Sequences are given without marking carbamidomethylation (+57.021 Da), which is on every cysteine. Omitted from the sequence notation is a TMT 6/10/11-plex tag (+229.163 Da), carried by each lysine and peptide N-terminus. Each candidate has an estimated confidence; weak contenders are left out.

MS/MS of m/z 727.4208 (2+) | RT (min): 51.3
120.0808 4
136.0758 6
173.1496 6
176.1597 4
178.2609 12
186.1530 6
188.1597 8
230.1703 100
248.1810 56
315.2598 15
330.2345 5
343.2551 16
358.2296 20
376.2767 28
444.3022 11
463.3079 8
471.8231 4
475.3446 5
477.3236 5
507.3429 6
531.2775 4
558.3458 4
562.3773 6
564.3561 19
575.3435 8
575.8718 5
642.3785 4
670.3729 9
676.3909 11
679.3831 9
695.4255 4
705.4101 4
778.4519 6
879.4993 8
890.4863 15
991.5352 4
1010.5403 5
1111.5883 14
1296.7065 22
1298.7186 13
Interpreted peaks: y1+ 376.2767, y2+ 463.3079, y3+ 564.3561, y4+ 679.3831, y5+ 778.4519, y6+ 879.4993, y7+ 1010.5403, y8+ 1111.5883, b1+ 343.2551, b2+ 444.3022, b3+ 575.3435, b4+ 676.3909, b6+ 890.4863, b7+ 991.5352, a1+ 315.2598, whole tag 230.1703
Best candidate: ITMTVDTSK 99%
PTMs: only the fixed ones
Mass error: +0.5 ppm
Bond coverage: 8 of 8
Measured neutral mass: 1452.827 Da
Residues the ladder does not order: none

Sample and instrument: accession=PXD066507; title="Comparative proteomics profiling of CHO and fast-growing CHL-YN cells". Biological source: Cricetulus griseus. Conditions of this sample: tmt channels: CHO-K1-IgG cells, CHL-YN-IgG cells, lung tissue (triplicates); fraction: 12. Digestion of the proteins employed trypsin. Data were collected with HCD fragmentation on Orbitrap Fusion Lumos.